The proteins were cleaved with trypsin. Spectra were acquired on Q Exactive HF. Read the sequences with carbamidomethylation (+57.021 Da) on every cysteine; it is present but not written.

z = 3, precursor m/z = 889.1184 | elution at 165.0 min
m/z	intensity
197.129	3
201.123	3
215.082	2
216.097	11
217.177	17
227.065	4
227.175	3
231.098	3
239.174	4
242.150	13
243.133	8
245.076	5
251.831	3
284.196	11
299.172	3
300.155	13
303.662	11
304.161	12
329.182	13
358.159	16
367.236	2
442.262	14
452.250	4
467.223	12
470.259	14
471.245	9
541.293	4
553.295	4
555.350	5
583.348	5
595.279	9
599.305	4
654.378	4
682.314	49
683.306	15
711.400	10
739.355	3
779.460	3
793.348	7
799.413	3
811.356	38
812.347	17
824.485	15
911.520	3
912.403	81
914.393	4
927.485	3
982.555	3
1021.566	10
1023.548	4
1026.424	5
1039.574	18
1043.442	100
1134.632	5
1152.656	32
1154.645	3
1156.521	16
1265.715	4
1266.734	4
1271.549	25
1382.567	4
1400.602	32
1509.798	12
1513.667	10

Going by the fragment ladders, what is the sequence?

From precursor m/z 889.1184 and charge 3+, the neutral mass comes to 2664.333 Da.

y-ion ladder, read starting at the C-terminus, from H2O plus a proton (19.018):
y2 304.161: +285.143 = a gap, perhaps E + R, or V + W
y3 467.223: +163.062 = Y
y4 595.279: +128.056 = Q
y5 682.314: +87.035 = S
y6 811.356: +129.042 = E
y7 912.403: +101.047 = T
y8 1043.442: +131.039 = M
y9 1156.521: +113.079 = L/I
y10 1271.549: +115.028 = D
y11 1400.602: +129.053 = E
y12 1513.667: +113.065 = L/I
From the last y ion up to MH+: 1151.67 = an open gap

b series, read from the N-terminus, beginning at a proton (1.007):
b? 284.196: +283.189 = an open gap
b? 470.259: +186.063 = a gap, perhaps W, or A + D, or E + G
b? 583.348: +113.089 = L/I
b? 711.400: +128.052 = Q
b? 824.485: +113.085 = L/I
b? 911.520: +87.035 = S
b? 1039.574: +128.054 = Q
b? 1152.656: +113.082 = L/I
b? 1509.798: +357.142 = an open gap

Result: [283.189][186.063]LQLSQLLEDLMTESQY[285.143], incomplete where a mass is shown. Each L may be isoleucine.

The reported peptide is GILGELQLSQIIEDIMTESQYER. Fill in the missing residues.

- GIL: calculated 283.190, observed 283.189
- GE: calculated 186.064, observed 186.063
- ER: calculated 285.144, observed 285.143
Calculated mass 2664.332 Da; observed 2664.333 Da.

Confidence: 99%
Matched peaks:
| m/z | ion |
|---|---|
| 201.123 | LS internal |
| 216.097 | SQ internal |
| 227.065 | ED-H2O internal |
| 227.175 | IL internal |
| 231.098 | TE internal |
| 242.150 | LQ internal |
| 243.133 | EL internal |
| 245.076 | ED internal |
| 284.196 | b3 |
| 300.155 | LGE internal |
| 304.161 | y2 |
| 329.182 | QLS internal |
| 358.159 | IED internal |
| 442.262 | a5 |
| 452.250 | b5-H2O |
| 467.223 | y3 |
| 470.259 | b5 |
| 471.245 | IIED internal |
| 555.350 | a6 |
| 583.348 | b6 |
| 595.279 | y4 |
| 682.314 | y5 |
| 711.400 | b7 |
| 793.348 | y6-H2O |
| 811.356 | y6 |
| 824.485 | b8 |
| 911.520 | b9 |
| 912.403 | y7 |
| 1021.566 | b10-H2O |
| 1026.424 | y8-NH3 |
| 1039.574 | b10 |
| 1043.442 | y8 |
| 1152.656 | b11 |
| 1156.521 | y9 |
| 1271.549 | y10 |
| 1400.602 | y11 |
| 1509.798 | b14 |
| 1513.667 | y12 |